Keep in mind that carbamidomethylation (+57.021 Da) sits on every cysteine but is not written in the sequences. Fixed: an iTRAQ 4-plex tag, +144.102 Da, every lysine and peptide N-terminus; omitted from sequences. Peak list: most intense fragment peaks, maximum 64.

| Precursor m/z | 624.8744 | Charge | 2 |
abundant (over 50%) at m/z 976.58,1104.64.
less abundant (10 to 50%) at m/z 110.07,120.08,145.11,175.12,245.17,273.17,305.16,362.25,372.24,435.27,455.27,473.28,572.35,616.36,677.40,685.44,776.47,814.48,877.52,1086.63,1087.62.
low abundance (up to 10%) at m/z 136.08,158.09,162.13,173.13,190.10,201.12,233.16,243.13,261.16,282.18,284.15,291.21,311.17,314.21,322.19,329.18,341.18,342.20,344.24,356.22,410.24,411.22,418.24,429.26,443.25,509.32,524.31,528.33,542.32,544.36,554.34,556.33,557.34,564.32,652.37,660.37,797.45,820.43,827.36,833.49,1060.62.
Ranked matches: {"QVTVLELFR": "99%"}
Modified residues: only the fixed ones; Molecular formula: C55[13C]3H97N14[15N]O15; Share of listed intensity explained: 67%; Backbone bonds with an ion: 8 of 8; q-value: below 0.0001; From protein: Solute carrier family 2, facilitated glucose transporter member 3 (Slc2a3, P32037); Neutral mass: 1247.734 Da
Assignments: y1 175.12 | y2 322.19 | y3 435.27 | y4 564.32 | y5 677.40 | y6 776.47 | y7 877.52 | y8 976.58 | b1 273.17 | b2 372.24 | b3 473.28 | b4 572.35 | b5 685.44 | b6 814.48 | y1-NH3 158.09 | y2-NH3 305.16 | y3-NH3 418.24 | y5-NH3 660.37 | b3-H2O 455.27 | b4-H2O 554.34 | b6-NH3 797.45 | a1 245.17 | a2 344.24 | a4 544.36 | precursor-NH3++ 616.36 | int. VT-CO 173.13 | int. VT 201.12 | int. LF-CO 233.16 | int. LE 243.13 | int. LF 261.16 | int. TVL 314.21 | int. VLE 342.20 | int. LEL 356.22 | int. TVLE 443.25 | imm(F) 120.08 | tag ion 145.11

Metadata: The sample is from Mus musculus. The sample: material: sperm; itraq mix: Cmtm4 knockout and wild type. Proteins were cut into peptides with trypsin. Data were collected on Q Exactive.